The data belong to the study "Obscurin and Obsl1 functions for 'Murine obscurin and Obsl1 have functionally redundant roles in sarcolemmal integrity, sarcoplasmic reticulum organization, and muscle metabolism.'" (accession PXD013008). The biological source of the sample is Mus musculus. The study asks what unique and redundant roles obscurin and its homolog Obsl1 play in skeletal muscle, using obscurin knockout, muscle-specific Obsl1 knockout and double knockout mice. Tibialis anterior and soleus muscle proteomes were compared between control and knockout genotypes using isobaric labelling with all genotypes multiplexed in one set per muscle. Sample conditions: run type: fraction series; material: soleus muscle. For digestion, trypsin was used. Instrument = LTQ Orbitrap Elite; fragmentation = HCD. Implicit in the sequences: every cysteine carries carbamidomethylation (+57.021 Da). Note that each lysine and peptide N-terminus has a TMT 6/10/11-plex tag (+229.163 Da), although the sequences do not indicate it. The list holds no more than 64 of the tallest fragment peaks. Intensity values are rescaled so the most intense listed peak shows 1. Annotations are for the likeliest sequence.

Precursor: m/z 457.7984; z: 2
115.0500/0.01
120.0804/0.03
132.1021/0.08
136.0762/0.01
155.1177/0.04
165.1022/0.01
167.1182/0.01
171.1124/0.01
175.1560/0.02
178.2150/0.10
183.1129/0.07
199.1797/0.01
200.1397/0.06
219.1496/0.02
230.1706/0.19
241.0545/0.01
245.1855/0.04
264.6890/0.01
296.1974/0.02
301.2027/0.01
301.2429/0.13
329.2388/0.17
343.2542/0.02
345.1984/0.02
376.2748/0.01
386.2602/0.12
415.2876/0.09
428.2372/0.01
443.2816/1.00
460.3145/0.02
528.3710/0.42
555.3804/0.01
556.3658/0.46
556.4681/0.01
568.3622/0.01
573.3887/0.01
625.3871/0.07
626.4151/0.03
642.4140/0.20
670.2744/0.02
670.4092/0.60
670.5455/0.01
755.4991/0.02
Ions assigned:
* 115.05 = GG internal
* 132.10 = y(1)
* 171.11 = GI internal
* 230.17 = cleaved tag
* 245.19 = y(2)
* 301.24 = a(1)
* 329.24 = b(1)
* 386.26 = b(2)
* 415.29 = a(3)
* 443.28 = b(3)
* 528.37 = a(4)
* 556.37 = b(4)
* 642.41 = a(5)
* 670.41 = b(5)
Call: VGGINLL
Certainty: almost certain
Mods: only the fixed ones | Calculated mass: 913.5800 Da | Precursor error: +2.5 ppm | Matched intensity: 83% | Order taken from the database: none